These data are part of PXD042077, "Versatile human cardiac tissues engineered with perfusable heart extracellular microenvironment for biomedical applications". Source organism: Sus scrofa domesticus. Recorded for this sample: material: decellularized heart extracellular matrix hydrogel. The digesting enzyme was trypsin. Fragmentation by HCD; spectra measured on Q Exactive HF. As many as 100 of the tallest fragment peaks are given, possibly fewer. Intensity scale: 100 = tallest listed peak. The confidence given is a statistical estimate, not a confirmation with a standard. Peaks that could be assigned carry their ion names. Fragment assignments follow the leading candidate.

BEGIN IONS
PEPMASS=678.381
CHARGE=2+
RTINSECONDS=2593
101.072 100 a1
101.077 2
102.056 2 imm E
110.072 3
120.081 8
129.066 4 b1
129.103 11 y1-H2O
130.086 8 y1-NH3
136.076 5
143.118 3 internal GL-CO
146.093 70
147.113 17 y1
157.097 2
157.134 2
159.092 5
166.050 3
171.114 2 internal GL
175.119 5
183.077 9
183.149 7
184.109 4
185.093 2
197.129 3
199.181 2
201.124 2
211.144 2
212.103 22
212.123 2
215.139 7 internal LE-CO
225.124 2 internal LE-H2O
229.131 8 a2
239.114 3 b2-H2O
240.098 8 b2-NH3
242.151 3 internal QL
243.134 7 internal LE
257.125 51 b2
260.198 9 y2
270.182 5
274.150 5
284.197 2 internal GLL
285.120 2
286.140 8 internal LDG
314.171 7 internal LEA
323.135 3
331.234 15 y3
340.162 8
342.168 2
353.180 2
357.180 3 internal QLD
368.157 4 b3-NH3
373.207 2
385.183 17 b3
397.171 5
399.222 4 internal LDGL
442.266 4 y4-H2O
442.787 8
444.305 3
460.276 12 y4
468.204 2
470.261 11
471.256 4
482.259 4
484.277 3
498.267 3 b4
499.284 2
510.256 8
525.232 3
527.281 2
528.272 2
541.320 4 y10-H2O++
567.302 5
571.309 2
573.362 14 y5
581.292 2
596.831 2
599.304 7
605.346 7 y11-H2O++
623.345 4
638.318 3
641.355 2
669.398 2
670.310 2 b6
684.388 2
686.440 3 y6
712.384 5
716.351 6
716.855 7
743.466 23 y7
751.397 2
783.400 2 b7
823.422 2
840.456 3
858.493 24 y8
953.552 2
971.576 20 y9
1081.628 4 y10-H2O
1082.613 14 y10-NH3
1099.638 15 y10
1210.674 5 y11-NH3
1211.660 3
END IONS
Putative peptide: [Carbamidomethyl]-AQQLDGLLEALK
Probability correct: 75%